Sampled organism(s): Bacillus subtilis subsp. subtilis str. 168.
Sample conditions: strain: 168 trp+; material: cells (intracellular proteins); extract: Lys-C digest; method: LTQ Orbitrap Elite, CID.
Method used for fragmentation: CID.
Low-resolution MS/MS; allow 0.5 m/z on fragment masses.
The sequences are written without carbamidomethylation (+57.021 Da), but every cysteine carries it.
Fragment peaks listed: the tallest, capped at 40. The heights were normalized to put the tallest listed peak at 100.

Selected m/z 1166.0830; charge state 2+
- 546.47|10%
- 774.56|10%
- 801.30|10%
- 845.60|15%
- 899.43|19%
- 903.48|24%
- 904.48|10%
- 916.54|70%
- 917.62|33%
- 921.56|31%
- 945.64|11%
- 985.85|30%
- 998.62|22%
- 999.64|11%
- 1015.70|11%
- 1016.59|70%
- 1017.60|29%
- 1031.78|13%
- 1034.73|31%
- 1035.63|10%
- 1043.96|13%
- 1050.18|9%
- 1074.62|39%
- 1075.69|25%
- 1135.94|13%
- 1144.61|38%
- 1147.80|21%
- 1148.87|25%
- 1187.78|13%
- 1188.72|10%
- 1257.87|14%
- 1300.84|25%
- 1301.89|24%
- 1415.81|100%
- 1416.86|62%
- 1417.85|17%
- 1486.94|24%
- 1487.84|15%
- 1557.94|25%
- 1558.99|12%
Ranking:
1. TMEERLANEILDAANNTGAAVK 99%
Modified residues: none; Elemental formula: C96H163N29O36S; Theoretical neutral mass: 2330.1536 Da; Precursor error: -0.9 ppm; Bond coverage: 10 of 21; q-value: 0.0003; Species: Bacillus subtilis; Precursor neutral mass: 2330.151 Da; Order not shown by the fragments: T1-M2, E4-N8, T17-K22
Assigned peaks: 546.47 (y6), 774.56 (y8), 845.60 (y9), 916.54 (y10), 1031.78 (y11), 1144.61 (y12), 1257.87 (y13), 985.85 (y19++), 1050.18 (y20++), 945.64 (b8), 1074.62 (b9), 1187.78 (b10), 1300.84 (b11), 1415.81 (b12), 1486.94 (b13), 1557.94 (b14), 917.62 (y10 13C), 1075.69 (b9 13C), 1188.72 (b10 13C), 1301.89 (b11 13C), 1416.86 (b12 13C), 1487.84 (b13 13C), 1558.99 (b14 13C)